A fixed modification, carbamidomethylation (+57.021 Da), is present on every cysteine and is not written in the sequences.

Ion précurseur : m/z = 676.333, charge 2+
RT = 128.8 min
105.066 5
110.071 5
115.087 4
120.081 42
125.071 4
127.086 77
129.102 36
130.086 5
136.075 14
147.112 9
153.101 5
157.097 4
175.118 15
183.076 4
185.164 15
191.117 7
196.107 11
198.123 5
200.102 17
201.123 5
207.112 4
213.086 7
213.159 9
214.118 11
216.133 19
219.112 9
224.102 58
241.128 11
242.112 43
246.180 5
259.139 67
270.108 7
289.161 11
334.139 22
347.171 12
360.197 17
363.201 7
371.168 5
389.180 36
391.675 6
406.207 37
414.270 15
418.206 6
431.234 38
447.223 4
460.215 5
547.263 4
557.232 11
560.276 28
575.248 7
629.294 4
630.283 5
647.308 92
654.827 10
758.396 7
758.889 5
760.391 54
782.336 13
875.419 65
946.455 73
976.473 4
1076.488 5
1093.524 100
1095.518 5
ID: [Carbamyl]-SKFADLSEAANR 99%
Modified residues: carbamylation on the N-terminus
Molecular formula: C56H90N18O21
Calculated monoisotopic mass: 1350.6528 Da
Share of listed intensity explained: 64%
Bonds covered: 10 of 11
Protein's organism: Homo sapiens
Precursor neutral mass: 1350.651 Da
Marked peaks: imm. F at 120.081; y1 at 175.118; int FA-CO at 191.117; int LS at 201.123; int FA at 219.112; b2-H2O at 241.128; b2-NH3 at 242.112; b2 at 259.139; y2 at 289.161; int FAD at 334.139; y3 at 360.197; b3-NH3 at 389.180; b3 at 406.207; y4 at 431.234; int FADL at 447.223; b4-NH3 at 460.215; y10++ at 547.263; y5 at 560.276; b5-NH3 at 575.248; y6-H2O at 629.294; y6-NH3 at 630.283; y6 at 647.308; y7 at 760.391; y8 at 875.419; y9 at 946.455; y10-NH3 at 1076.488; y10 at 1093.524

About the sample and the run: The sample was prepared from Homo sapiens. Sample details: material: glioblastoma cell line cells. The fragments were produced by HCD.